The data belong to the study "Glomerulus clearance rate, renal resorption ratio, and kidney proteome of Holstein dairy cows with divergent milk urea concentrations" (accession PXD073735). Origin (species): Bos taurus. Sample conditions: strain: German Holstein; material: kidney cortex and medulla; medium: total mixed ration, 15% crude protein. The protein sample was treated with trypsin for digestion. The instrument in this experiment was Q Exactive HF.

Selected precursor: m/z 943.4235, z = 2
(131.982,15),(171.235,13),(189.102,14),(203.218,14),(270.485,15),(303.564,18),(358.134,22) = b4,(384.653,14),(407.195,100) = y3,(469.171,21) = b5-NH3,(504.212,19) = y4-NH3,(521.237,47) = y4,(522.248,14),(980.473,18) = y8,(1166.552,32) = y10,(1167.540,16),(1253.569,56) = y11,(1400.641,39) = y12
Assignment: DGGQQFSGEFQALNP(+15.99)M(+15.99)K
Confidence: 40%
Competing matches: anything else [60%]
Observed mass: 1884.832 Da